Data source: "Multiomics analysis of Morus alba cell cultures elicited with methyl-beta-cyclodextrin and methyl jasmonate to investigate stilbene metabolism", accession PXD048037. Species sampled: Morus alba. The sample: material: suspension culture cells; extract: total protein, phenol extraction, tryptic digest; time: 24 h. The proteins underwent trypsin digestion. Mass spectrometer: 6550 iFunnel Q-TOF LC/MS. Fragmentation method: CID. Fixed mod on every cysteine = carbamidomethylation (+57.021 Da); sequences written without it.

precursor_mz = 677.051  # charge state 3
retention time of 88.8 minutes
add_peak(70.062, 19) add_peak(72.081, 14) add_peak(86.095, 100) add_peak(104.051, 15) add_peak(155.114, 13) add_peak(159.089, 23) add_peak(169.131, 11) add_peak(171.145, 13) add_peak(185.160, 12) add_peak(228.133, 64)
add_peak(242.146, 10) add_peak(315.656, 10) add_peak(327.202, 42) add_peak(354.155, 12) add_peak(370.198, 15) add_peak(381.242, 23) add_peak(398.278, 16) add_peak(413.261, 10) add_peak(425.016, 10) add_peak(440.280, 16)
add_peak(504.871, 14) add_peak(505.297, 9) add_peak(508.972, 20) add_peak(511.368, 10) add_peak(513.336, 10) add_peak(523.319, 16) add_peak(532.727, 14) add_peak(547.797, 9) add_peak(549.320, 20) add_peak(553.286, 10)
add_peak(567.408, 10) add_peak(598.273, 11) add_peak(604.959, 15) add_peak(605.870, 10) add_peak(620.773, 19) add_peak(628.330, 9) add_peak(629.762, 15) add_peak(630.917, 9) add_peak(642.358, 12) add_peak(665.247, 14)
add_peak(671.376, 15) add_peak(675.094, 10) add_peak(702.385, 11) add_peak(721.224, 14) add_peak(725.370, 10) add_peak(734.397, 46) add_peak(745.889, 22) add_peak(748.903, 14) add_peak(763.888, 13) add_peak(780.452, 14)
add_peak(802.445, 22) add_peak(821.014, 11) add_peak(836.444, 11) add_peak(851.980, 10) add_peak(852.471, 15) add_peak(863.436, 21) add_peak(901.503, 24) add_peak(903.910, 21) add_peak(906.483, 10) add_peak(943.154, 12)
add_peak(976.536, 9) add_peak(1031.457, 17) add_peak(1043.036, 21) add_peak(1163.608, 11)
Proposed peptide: LNVVLSGAIWLEPDPIHR (confidence 90%)
Molecular formula: C94H149N25O25; Monoisotopic mass: 2028.1156 Da; Bond coverage: 8 of 17; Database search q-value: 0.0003; From protein: Intracellular protease 1 (L484_006467, W9S280); Location: 339-356; Neutral mass: 2028.131 Da; Stretches of unproven order: L1-N2, G7-W10, P13-R18
Annotated peaks:
734.397	y6+
863.436	y7+
976.536	y8+
702.385	y12++
745.889	y13++
802.445	y14++
851.980	y15++
901.503	y16++
228.133	b2+
327.202	b3+
505.297	y4-NH3+
671.376	parent-NH3+++
70.062	imm(P)
72.081	imm(V)
86.095	imm(L/I)
159.089	imm(W)